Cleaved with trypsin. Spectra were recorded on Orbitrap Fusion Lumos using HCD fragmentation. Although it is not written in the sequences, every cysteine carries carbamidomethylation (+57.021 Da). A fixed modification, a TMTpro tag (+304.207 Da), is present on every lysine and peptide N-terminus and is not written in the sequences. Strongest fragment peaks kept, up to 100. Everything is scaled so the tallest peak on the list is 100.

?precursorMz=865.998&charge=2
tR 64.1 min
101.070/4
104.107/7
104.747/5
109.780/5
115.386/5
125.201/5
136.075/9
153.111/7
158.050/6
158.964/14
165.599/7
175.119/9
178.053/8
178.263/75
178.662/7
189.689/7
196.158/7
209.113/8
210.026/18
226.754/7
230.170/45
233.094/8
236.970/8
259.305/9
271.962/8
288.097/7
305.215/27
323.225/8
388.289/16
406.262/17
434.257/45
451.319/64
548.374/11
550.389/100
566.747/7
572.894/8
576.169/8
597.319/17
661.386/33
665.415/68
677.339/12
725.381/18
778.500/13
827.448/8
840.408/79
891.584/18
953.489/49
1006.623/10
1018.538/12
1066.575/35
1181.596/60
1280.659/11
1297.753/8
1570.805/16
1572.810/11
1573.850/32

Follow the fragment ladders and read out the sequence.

Since the precursor at m/z 865.998 has charge 2+, its neutral mass is 1729.981 Da.

The y ladder begins at 19.018 (water plus a proton) and is read from the C-terminus:
y1 451.319: +432.301 = K(+304.21)
y2 550.389: +99.070 = V
y3 665.415: +115.026 = maybe D
y4 778.500: +113.085 = L/I
y5 891.584: +113.084 = L/I
The last y ion falls 839.40 short of MH+, which corresponds to an unread stretch

The b ions, taken from the N-terminus, build up from a proton (1.007):
b1 434.257: +433.250 = E with the terminal +304.21
b2 597.319: +163.062 = Y
b3 725.381: +128.062 = Q
b4 840.408: +115.027 = D
b5 953.489: +113.081 = L/I
b6 1066.575: +113.086 = L/I
b7 1181.596: +115.021 = maybe D
b8 1280.659: +99.063 = V
Subtract the last b ion from the whole peptide (MH+, less water): 432.32 = K(+304.21)

Reading, N- to C-terminus: EYQDLL[gap 115.021]VK (unresolved stretches are given as masses). I and L are not distinguished.

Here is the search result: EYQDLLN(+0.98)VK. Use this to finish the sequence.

115.021: N(+0.98), 115.027 by calculation
Peptide mass: 1729.975 Da (calculated).

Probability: 99%
Interpreted peaks: 451.319 (y1), 550.389 (y2), 665.415 (y3), 778.500 (y4), 891.584 (y5), 434.257 (b1), 597.319 (b2), 725.381 (b3), 840.408 (b4), 953.489 (b5), 1066.575 (b6), 1181.596 (b7), 1280.659 (b8), 406.262 (a1), 101.070 (immonium Q), 136.075 (immonium Y), 305.215 (tag ion)